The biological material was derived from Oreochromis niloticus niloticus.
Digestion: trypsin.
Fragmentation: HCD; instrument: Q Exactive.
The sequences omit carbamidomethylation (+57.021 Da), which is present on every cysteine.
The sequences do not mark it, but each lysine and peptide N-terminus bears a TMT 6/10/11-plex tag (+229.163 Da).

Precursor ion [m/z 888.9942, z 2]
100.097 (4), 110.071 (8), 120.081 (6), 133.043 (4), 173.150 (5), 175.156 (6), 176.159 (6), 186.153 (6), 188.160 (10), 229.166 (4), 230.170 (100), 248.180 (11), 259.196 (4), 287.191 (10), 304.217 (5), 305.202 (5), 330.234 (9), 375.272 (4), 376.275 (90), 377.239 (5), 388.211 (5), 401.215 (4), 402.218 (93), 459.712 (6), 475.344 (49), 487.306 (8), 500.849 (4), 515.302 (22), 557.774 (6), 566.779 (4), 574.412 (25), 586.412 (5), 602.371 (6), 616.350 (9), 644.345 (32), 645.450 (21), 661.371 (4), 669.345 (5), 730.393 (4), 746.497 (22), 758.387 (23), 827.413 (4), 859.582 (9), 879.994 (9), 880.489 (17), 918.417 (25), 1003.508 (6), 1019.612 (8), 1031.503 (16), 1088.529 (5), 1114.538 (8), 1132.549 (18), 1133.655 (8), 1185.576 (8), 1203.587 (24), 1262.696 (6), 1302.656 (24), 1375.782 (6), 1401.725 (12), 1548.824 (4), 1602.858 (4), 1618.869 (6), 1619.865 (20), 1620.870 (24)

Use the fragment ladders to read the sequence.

Precursor (2+) at m/z 888.9942: neutral mass 1775.974 Da.

y series from the C-terminal end, starting value H2O + H+ (19.018):
y1 376.275: +357.257 = K(+229.16)
y2 475.344: +99.069 = V
y3 574.412: +99.068 = V
y4 645.450: +71.038 = A
y5 746.497: +101.047 = T
y6 859.582: +113.085 = L/I
y7 1019.612: +160.030 = C(+57.02)
y8 1133.655: +114.043 = N
y9 1262.696: +129.041 = E
y10 1375.782: +113.086 = L/I
From the final y ion to the whole peptide (MH+): 401.20 = maybe D + G, after taking off the terminal +229.16; order not shown

b ions: N-terminus first, starting mass one proton (1.007):
b1 287.191: +286.184 = G with the terminal +229.16
b2 402.218: +115.027 = D
b3 515.302: +113.084 = L/I
b4 644.345: +129.043 = E
b5 758.387: +114.042 = N
b6 918.417: +160.030 = C(+57.02)
b7 1031.503: +113.086 = L/I
b8 1132.549: +101.046 = T
b9 1203.587: +71.038 = A
b10 1302.656: +99.069 = V
b11 1401.725: +99.069 = V
MH+ less water exceeds the last b ion by 357.25, corresponding to K(+229.16)

Match: GDIENCLTAVVK, calculated mass 1775.986 Da. The ladders do not distinguish L from I.

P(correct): 99%
Peak identities: 133.04 [Imm-C(cam)] | 230.17 [cleaved tag] | 259.20 [a1] | 287.19 [b1] | 376.28 [y1] | 402.22 [b2] | 475.34 [y2] | 487.31 [a3] | 515.30 [b3] | 574.41 [y3] | 616.35 [a4] | 644.35 [b4] | 645.45 [y4] | 730.39 [a5] | 746.50 [y5] | 758.39 [b5] | 859.58 [y6] | 879.99 [precursor-18^2] | 880.49 [precursor-17^2] | 918.42 [b6] | 1003.51 [a7] | 1019.61 [y7] | 1031.50 [b7] | 1114.54 [b8-18] | 1132.55 [b8] | 1133.66 [y8] | 1185.58 [b9-18] | 1203.59 [b9] | 1262.70 [y9] | 1302.66 [b10] | 1375.78 [y10] | 1401.73 [b11]